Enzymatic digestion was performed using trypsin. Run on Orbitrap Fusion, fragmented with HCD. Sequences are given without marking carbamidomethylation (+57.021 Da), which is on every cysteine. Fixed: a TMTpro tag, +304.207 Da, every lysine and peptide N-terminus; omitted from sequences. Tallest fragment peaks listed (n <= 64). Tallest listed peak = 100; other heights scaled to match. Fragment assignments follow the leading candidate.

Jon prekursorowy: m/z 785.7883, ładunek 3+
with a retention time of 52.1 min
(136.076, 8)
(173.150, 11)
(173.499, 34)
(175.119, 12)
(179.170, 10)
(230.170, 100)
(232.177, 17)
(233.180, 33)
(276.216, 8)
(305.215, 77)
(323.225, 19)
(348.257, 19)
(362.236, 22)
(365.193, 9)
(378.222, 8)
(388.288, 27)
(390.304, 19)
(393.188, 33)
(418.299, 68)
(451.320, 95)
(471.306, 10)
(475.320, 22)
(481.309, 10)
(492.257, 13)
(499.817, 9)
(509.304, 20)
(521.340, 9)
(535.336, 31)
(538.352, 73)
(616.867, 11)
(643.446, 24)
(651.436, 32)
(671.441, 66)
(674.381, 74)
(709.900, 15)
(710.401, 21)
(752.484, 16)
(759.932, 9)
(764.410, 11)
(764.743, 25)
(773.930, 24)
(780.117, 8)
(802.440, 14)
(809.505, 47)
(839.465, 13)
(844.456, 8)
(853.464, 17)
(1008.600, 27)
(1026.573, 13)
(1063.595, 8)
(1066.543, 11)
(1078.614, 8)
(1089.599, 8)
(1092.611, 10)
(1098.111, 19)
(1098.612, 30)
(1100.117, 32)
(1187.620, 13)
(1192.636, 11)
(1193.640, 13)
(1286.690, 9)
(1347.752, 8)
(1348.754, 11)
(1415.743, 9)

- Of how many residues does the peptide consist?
  14 residues long.

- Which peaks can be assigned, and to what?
  Y immonium: 136.08
tag ion: 305.22
b1: 362.24
y1: 451.32
b3++: 471.31
a2: 481.31
b4++: 499.82
b2: 509.30
b5++: 535.34
y2: 538.35
b6++: 616.87
y3: 651.44
b7++: 674.38
b8++: 709.90
b8++ 13C: 710.40
y4: 752.48
b9++: 773.93
precursor-NH3+++: 780.12
b10++: 802.44
y5: 809.51
b11-NH3++: 844.46
y7: 1008.60
y9: 1286.69
b7: 1347.75
b7 13C: 1348.75

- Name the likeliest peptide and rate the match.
  GFKGAYDAQGTLSK, 0.99

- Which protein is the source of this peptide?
  Myelin basic protein (Mbp, P02688), residues 164 to 177.

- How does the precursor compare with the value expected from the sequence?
  Calc. m/z 785.7878, error +0.6 ppm.

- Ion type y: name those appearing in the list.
  y1, y2, y3, y4, y5, y7 and y9.

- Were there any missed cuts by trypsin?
  The number of missed sites is 1: after K3.